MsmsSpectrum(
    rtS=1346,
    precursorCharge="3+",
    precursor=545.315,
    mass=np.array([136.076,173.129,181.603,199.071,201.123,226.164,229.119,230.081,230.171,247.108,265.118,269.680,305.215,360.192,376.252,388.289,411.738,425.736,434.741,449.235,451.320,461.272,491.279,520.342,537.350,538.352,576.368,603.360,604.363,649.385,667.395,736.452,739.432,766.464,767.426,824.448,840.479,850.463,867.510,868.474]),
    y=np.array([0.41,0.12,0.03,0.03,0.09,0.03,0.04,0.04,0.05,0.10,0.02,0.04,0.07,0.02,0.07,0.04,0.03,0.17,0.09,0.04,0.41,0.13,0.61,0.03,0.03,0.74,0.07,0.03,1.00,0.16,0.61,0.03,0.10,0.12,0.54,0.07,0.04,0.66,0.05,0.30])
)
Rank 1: [TMTpro]-ADLYTVESK[TMTpro] 99%
PTMs: a TMTpro tag on the N-terminus and a TMTpro tag on K9; Molecular formula: C61[13C]14H122N12[15N]4O23; Intensity explained: 88%; Bonds covered: 8 of 8; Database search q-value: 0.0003; Protein's organism: Mus musculus; Measured neutral mass: 1632.923 Da; Order not fixed by the main ion series: none
Identified fragments: {"y1": 451.320, "y1++": 226.164, "y2": 538.352, "y2++": 269.680, "y3": 667.395, "y4": 766.464, "y5": 867.510, "b1": 376.252, "b2": 491.279, "b3": 604.363, "b4": 767.426, "b5": 868.474, "y2-H2O": 520.342, "y3-H2O": 649.385, "b5-H2O": 850.463, "a3": 576.368, "a4": 739.432, "a5": 840.479, "int TV-CO": 173.129, "int TV": 201.123, "int DL": 229.119, "int YT-H2O": 247.108, "int YT": 265.118, "immonium Y": 136.076, "cleaved tag": 305.215}

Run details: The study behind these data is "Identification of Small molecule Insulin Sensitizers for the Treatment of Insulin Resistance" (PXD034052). The sample derives from Mus musculus. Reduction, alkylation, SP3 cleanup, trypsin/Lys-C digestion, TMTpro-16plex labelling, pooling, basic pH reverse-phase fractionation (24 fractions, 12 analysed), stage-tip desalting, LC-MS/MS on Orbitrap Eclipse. The digestion used trypsin. The mass spectrometer used was Orbitrap Eclipse, with HCD as the fragmentation method.